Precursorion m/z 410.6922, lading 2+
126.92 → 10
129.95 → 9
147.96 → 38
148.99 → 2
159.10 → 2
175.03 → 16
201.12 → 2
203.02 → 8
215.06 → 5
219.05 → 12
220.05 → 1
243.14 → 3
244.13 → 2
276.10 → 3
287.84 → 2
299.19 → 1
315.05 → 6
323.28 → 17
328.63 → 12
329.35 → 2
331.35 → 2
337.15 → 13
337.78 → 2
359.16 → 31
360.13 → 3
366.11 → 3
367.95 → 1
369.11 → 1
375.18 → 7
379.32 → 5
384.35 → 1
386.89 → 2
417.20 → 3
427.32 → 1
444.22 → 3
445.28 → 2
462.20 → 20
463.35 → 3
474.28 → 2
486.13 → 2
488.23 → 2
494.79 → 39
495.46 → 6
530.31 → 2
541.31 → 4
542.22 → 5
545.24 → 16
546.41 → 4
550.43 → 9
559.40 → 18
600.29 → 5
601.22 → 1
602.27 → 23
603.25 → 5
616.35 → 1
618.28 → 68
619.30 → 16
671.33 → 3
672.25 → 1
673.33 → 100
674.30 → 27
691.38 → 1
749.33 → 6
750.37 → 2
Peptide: AMRWGAE
Confidence: 0.99
PTMs: none | Monoisotopic mass: 819.3698 Da | Mass error: +0.1 ppm | Matched intensity: 70% | Bond coverage: 6 of 6 | Organism: Schizosaccharomyces pombe | Observed mass: 819.370 Da | Stretches of unproven order: none
Fragment matches: 129.95 y1-H2O; 147.96 y1; 175.03 a2; 201.12 y2-H2O; 203.02 b2; 219.05 y2; 276.10 y3; 337.15 b6^2; 359.16 b3; 360.13 b3 M+1; 375.18 y6^2; 444.22 y4-H2O; 462.20 y4; 463.35 y4 M+1; 545.24 b4; 546.41 b4 M+1; 600.29 y5-H2O; 602.27 b5; 603.25 b5 M+1; 618.28 y5; 619.30 y5 M+1; 673.33 b6; 674.30 b6 M+1; 749.33 y6; 750.37 y6 M+1

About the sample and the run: Sample: Schizosaccharomyces pombe OY26. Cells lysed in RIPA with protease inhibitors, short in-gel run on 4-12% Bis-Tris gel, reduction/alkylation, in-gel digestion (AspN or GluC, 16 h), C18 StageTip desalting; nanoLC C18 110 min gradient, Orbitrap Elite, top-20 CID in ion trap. The sample: strain: oy26; material: whole cell lysate; extract: in-gel digest with GluC. The enzyme used for digestion was Glu-C. Fragmentation was carried out by CID, with LTQ Orbitrap Elite as the instrument. MS2 resolution: low (0.5 m/z tolerance).